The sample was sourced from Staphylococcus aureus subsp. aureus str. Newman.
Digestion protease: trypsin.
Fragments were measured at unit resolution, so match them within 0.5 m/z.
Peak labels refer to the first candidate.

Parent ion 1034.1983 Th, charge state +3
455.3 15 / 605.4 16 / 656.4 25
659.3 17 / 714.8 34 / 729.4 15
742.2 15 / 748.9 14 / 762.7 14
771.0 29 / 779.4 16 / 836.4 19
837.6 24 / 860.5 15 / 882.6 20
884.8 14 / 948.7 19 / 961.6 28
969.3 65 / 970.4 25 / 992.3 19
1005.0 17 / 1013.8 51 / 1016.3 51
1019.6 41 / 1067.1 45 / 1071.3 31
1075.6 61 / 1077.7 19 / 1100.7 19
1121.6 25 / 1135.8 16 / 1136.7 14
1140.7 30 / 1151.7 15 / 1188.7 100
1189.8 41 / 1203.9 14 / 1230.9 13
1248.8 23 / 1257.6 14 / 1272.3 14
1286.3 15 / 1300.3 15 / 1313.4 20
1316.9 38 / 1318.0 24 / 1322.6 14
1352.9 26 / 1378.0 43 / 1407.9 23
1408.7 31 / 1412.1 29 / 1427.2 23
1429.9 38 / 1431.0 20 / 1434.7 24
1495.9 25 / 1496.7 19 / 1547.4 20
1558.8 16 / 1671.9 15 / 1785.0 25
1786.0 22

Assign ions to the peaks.
y5 = 605.4 | y9 = 1075.6 | y10 = 1188.7 | y11 = 1316.9 | y12 = 1429.9 | b10 = 1140.7 | b14 = 1558.8 | b15 = 1671.9 | b15^2 = 836.4 | b18^2 = 1013.8 | b19^2 = 1071.3 | b20^2 = 1135.8 | b22^2 = 1248.8 | b23^2 = 1313.4 | b24^2 = 1378.0 | b25^2 = 1434.7 | b14-18^2 = 771.0 | b19^3 or b13^2 = 714.8 | y14^2 or b7-17 = 837.6 | b16 or y15-18 = 1785.0 | y10 M+1 = 1189.8 | y11 M+1 = 1318.0 | y12 M+1 = 1431.0

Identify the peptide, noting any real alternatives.
VNNEIRQDGNTGEMILKIDELIEEISK
Posterior probability: 99%

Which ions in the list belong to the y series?
y5, y9, y10, y11 and y12.

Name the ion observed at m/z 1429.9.
The signal at m/z 1429.9 is annotated y12: the last 12 residues (LKIDELIEEISK), charge 1+.